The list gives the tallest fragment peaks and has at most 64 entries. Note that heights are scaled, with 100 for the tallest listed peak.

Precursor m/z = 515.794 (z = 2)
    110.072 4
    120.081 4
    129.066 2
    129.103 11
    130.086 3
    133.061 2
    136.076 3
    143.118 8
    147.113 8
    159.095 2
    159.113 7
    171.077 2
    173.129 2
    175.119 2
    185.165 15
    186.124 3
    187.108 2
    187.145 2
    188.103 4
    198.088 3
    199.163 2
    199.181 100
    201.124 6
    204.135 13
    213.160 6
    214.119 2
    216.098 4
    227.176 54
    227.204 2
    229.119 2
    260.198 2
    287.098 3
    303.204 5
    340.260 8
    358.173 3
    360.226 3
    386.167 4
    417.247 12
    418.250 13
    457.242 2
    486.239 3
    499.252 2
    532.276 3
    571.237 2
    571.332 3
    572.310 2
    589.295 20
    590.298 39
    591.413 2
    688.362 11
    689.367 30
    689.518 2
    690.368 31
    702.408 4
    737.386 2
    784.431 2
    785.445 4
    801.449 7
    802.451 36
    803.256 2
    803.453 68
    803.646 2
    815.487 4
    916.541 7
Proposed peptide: NTIEEAILK
Estimated confidence: 0.90
Other possibilities: none in contention
Molecular formula: C45H79N11O16
Explained intensity: 8%
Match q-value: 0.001
Observed mass: 1029.573 Da
Explained peaks:
mz,ion
147.113,y1 +K
260.198,y2 +L
702.408,y6
815.487,y7 +I
916.541,y8 +T
216.098,b2 +NT
129.103,y1-H2O
130.086,y1-NH3
198.088,b2-H2O
188.103,a2
Further peaks fit a co-eluting peptide: LILVGDGGVGK (2+, m/z 514.31): y2 204.135, b2 227.176, y3 303.204, b3 340.260, y4 360.226, y5 417.247, y6 532.276, y7 589.295, y8 688.362, y9 801.449

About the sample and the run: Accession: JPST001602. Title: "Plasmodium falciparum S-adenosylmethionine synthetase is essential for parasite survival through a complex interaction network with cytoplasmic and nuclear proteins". Conditions of this sample: organism: Plasmodium falciparum; strain: NF54; extract: streptavidin pull-down of biotinylated proteins; method: nanoLC-MS/MS Orbitrap Exploris 480 DDA positive mode. The enzyme used for digestion was trypsin. Ion dissociation was performed by HCD.